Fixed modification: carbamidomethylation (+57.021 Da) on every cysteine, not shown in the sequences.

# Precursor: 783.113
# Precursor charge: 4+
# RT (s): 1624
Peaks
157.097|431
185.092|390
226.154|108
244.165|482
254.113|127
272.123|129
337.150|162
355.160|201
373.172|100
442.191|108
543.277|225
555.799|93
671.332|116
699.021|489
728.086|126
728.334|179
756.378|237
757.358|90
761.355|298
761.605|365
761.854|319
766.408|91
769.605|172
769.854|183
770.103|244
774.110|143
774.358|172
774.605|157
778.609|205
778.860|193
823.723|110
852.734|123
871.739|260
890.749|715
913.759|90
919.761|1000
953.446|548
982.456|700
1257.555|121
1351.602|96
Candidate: SPSTSGGSSDGDQRESVQQEPEREQVQPK (0.90)
Modifications: none
Elemental formula: C124H201N41O54
Matched intensity: 77%
Bonds covered: 12 of 28
Species: Homo sapiens
Stretches of unproven order: S9-D10, G11-D12, Q13-E20, P21-Q27, P28-K29
Fragment ions:
- y25^3, 919.761
- y24^3, 890.749
- y27^3, 982.456
- y26^3, 953.446
- y17^3, 699.021
- y2, 244.165
- a2, 157.097
- b2, 185.092
- y28^4 13C, 761.605
- y28^4 13C2, 761.854
- y28^4, 761.355
- y23^3, 871.739
- y19^3, 756.378
- p-18^4, 778.609
- b4-18, 355.160
- p-17^4, 778.860
- b3, 272.123
- b3-18, 254.113
- y22^3, 852.734
- y21^3, 823.723
- b5-18, 442.191
- y2-18, 226.154
- b4, 373.172
- y9^2, 555.799

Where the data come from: The sample was prepared from Homo sapiens. Fragmentation type: HCD.